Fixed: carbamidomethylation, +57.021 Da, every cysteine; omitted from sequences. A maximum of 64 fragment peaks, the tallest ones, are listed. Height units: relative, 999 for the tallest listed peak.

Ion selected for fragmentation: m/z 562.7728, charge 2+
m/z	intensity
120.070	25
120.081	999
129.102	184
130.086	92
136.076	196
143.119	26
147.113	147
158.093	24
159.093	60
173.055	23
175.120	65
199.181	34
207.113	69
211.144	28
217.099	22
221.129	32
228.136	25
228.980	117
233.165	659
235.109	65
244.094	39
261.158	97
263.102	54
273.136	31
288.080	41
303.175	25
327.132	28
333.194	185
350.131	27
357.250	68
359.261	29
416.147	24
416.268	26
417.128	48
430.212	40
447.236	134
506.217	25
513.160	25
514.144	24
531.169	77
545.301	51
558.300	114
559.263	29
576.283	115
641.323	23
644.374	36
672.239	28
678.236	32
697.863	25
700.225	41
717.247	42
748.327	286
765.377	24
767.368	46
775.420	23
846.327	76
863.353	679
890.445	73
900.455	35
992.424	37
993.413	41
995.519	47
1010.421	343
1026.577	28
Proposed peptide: YADMVQ[Deamidated]IGAR (probable, 90%)
Modifications: deamidation on Q6
Elemental formula: C48H77N13O16S
Calculated mass: 1123.5332 Da
Mass error: -1.9 ppm
Explained intensity: 11%
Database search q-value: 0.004
Neutral mass: 1123.531 Da
Order not fixed by the main ion series: Y1-A2, G8-A9
Marked peaks: 136.076 -> imm. Y; 158.093 -> y1-NH3; 175.120 -> y1; 207.113 -> a2; 217.099 -> b2-H2O; 235.109 -> b2; 303.175 -> y3; 350.131 -> b3; 416.268 -> y4; 545.301 -> y5; 644.374 -> y6; 775.420 -> y7; 890.445 -> y8

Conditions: Sample details: organism: Metallosphaera javensis; material: whole cells; treatment: none (host monoculture). The peptides come from proteins digested with trypsin. Instrument: Orbitrap Exploris 480; fragmentation: HCD.